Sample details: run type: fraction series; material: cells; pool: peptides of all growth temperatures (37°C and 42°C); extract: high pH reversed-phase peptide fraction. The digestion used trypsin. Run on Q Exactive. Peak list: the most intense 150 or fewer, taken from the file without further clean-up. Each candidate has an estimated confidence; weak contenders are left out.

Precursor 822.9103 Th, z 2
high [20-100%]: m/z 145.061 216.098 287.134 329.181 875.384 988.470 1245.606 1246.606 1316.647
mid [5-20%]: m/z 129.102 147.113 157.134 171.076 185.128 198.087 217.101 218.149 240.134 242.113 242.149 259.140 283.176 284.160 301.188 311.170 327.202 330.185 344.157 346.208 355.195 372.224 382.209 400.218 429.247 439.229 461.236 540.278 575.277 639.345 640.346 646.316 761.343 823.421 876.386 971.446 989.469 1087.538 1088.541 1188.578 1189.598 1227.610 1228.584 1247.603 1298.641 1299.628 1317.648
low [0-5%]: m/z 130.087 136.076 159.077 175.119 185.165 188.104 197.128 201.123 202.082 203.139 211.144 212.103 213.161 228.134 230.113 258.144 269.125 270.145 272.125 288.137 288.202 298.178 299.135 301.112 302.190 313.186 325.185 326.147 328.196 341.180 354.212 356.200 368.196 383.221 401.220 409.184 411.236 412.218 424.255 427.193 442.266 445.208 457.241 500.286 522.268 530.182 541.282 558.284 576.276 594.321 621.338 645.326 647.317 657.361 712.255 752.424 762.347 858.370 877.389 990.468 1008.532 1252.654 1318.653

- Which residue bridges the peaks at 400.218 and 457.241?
  The spacing of 57.023 matches glycine (G), whose residue mass is 57.021.

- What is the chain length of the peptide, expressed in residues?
  17 residues.

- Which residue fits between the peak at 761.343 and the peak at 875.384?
  The observed gap, 114.041, agrees with the residue mass of asparagine (N), 114.043.

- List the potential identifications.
  - SGALAGTVLNDANN[Deamidated]QAK - secure, 98%

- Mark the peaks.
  {"147.11": "y1", "218.15": "y2", "346.21": "y3", "461.24": "y4", "575.28": "y5", "646.32": "y6", "761.34": "y7", "875.38": "y8", "988.47": "y9", "1087.54": "y10", "1188.58": "y11", "1245.61": "y12", "1316.65": "y13", "145.06": "b2", "216.10": "b3", "329.18": "b4", "400.22": "b5", "457.24": "b6", "558.28": "b7", "657.36": "b8", "1299.63": "b14", "129.10": "y1-H2O", "130.09": "y1-NH3", "201.12": "y2-NH3", "328.20": "y3-H2O", "971.45": "y9-NH3", "1228.58": "y12-NH3", "1298.64": "y13-H2O", "198.09": "b3-H2O", "311.17": "b4-H2O", "382.21": "b5-H2O", "439.23": "b6-H2O", "540.28": "b7-H2O", "639.35": "b8-H2O", "752.42": "b9-H2O", "188.10": "a3", "301.19": "a4", "372.22": "a5", "429.25": "a6", "157.13": "internal AL-CO", "159.08": "internal GT", "185.13": "internal AL", "185.17": "internal VL-CO", "212.10": "internal AGT-H2O", "213.16": "internal VL", "228.13": "internal LN", "230.11": "internal AGT", "240.13": "internal GTV-H2O", "242.15": "internal GAL", "258.14": "internal GTV", "301.11": "internal NDA", "313.19": "internal GALA", "327.20": "internal VLN", "217.10": "b3 isotope", "302.19": "a4 isotope", "330.19": "b4 isotope", "401.22": "b5 isotope", "541.28": "b7-H2O isotope", "576.28": "y5 isotope", "640.35": "b8-H2O isotope", "647.32": "y6 isotope", "762.35": "y7 isotope", "876.39": "y8 isotope", "877.39": "y8 2nd isotope", "989.47": "y9 isotope", "990.47": "y9 2nd isotope", "1088.54": "y10 isotope", "1246.61": "y12 isotope", "1247.60": "y12 2nd isotope", "1317.65": "y13 isotope", "1318.65": "y13 2nd isotope"}